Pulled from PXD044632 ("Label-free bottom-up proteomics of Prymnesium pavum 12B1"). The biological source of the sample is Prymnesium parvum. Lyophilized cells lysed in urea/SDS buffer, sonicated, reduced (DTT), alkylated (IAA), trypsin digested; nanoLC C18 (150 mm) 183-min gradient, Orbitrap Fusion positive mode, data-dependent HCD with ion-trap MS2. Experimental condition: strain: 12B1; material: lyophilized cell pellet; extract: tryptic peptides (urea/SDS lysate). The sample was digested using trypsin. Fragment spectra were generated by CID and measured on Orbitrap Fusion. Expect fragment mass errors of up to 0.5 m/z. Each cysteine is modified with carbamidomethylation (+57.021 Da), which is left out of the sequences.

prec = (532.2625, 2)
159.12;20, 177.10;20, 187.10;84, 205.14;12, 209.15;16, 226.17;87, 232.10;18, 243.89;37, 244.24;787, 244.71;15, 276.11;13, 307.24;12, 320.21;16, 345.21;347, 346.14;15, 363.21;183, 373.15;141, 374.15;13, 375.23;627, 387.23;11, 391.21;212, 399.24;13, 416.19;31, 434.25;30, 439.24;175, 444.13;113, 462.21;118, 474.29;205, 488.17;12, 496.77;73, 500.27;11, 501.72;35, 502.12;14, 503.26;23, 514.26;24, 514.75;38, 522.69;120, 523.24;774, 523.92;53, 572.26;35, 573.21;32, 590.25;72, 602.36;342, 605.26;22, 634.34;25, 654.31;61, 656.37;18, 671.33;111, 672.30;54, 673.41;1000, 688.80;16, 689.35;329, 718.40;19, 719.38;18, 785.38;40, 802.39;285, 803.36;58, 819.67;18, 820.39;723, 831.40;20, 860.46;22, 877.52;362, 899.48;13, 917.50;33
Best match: ADGFAQVMPK - 99%
Chemical formula: C47H74N12O14S
Calculated monoisotopic mass: 1062.5168 Da
Mass error: -6.0 ppm
Matched intensity: 84%
Cleavages seen: 8 of 9
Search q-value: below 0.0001
From protein: Plasma membrane ATPase (AB1Y20_014485, A0AB34IDV0)
Residues: 555-564
Species: Prymnesium parvum
Measured neutral mass: 1062.510 Da
Order not shown by the fragments: G3-F4
Ions assigned: 244.24 = y2; 375.23 = y3; 474.29 = y4; 602.36 = y5; 673.41 = y6; 877.52 = y8; 439.24 = y8^2; 496.77 = y9^2; 187.10 = b2; 391.21 = b4; 462.21 = b5; 590.25 = b6; 689.35 = b7; 917.50 = b9; 860.46 = y8-NH3; 373.15 = b4-H2O; 444.13 = b5-H2O; 572.26 = b6-H2O; 671.33 = b7-H2O; 802.39 = b8-H2O; 363.21 = a4; 434.25 = a5; 226.17 = y2-H2O or b3-H2O; 820.39 = y7 or b8; 523.24 = precursor-H2O^2; 374.15 = b4-H2O isotope